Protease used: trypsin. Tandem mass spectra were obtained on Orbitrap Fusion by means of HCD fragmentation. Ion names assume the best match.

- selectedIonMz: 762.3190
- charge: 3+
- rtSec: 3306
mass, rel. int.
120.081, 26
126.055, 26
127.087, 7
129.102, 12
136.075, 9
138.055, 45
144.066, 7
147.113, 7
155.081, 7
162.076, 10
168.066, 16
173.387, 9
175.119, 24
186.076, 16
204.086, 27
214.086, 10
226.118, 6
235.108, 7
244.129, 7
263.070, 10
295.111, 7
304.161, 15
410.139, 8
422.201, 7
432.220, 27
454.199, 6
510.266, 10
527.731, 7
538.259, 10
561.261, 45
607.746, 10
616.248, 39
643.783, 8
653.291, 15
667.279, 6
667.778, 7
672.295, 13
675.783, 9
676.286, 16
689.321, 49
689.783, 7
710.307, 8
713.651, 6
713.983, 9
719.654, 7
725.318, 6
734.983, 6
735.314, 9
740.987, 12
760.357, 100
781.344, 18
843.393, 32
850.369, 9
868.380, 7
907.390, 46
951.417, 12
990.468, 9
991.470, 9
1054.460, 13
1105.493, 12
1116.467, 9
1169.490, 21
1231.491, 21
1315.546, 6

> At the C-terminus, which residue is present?
Arginine [R].

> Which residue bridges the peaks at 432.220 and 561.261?
It works out to 129.041, which fits glutamate (E) (residue mass 129.043).

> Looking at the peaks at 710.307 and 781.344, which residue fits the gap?
gap=71.037; residue=alanine (A); residue mass=71.037

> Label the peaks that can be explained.
175.119: y1 | 304.161: y2 | 432.220: y3 | 561.261: y4 | 689.321: y5 | 760.357: y6 | 907.390: y7 | 454.199: y7 2+ | 1054.460: y8 | 527.731: y8 2+ | 1169.490: y9 | 538.259: b5 | 653.291: b6 | 710.307: b7 | 781.344: b8 | 868.380: b9 | 1116.467: b11 | 1231.491: b12 | 616.248: b12 2+ | 689.783: b13 2+ | 672.295: y5-NH3 | 843.393: y7-CH4SO | 422.201: y7-CH4SO 2+ | 990.468: y8-CH4SO | 1105.493: y9-CH4SO | 850.369: b9-H2O | 951.417: b10-H2O | 510.266: a5 | 740.987: parent-CH4SO 3+ | 263.070: int M(+15.99)D | 295.111: int FM(+15.99) | 410.139: int M(+15.99)DF | 120.081: immonium F | 991.470: y8-CH4SO 13C

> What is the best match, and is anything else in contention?
#1 IGETHDGASTM(+15.99)DFM(+15.99)AQEQER | 0.99

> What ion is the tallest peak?
That peak, m/z 760.357, is y6: the last 6 residues (AQEQER), charge 1+.

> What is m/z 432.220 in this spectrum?
The m/z 432.220 peak is y3, meaning the last 3 residues (QER), charge 1+.

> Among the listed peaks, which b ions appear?
b5, b6, b7, b8, b9, b11, b12 and b13.

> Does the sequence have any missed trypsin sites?
Missed cleavages: none.